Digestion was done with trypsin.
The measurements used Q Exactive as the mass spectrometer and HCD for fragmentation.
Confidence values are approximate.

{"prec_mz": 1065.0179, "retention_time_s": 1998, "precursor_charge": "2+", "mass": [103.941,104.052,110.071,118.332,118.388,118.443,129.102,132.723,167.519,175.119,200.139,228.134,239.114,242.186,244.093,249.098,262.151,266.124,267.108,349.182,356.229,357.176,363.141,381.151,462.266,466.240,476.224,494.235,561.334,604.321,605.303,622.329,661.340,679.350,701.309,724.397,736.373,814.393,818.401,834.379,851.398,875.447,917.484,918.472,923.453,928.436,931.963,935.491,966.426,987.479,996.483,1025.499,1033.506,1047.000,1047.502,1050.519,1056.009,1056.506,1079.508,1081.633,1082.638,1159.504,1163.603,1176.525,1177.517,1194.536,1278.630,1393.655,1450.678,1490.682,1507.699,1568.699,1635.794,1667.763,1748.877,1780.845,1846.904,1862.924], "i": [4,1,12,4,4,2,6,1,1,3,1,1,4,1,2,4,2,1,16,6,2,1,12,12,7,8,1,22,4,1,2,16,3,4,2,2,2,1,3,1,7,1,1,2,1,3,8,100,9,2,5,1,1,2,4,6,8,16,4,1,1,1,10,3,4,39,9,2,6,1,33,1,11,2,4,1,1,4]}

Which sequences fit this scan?
HENLKGGDDLDPNYVLSSR - near certain

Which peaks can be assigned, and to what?
ion	m/z
y1 +R	175.119
y2 +S	262.151
y3 +S	349.182
y4 +L	462.266
y5 +V	561.334
y6 +Y	724.397
y8 +PN	935.491
y9 +D	1050.519
y10 +L	1163.603
y11 +D	1278.630
y12 +D	1393.655
y13 +G	1450.678
y14 +G	1507.699
y15 +K	1635.794
y15 2+	818.401
y16 +L	1748.877
y17 +N	1862.924
y17 2+	931.963
y18 2+ +E	996.483
b2 +HE	267.108
b3 +N	381.151
b4 +L	494.235
b5 +K	622.329
b6 +G	679.350
b7 +G	736.373
b8 +D	851.398
b9 +D	966.426
b10 +L	1079.508
b11 +D	1194.536
b14 +PNY	1568.699
b15 +V	1667.763
b15 2+	834.379
b16 +L	1780.845
y8-H2O	917.484
y8-NH3	918.472
y14-NH3	1490.682
y17-NH3 2+	923.453
y18-H2O 2+	987.479
b2-H2O	249.098
b3-H2O	363.141
b4-H2O	476.224
b5-H2O	604.321
b5-NH3	605.303
b6-H2O	661.340
b11-H2O	1176.525
b11-NH3	1177.517
a2	239.114
a4	466.240
prec-H2O 2+	1056.009
prec-NH3 2+	1056.506
internal-NL-CO	200.139
internal-NL	228.134
internal-LK	242.186
internal-EN	244.093
internal-NLK	356.229
internal-ENL	357.176
imm. H	110.071

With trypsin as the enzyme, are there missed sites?
The number of missed sites is 1: after K5.

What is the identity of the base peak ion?
The peak at m/z 935.491 comes from y8, that is, the last 8 residues (PNYVLSSR), charge 1+.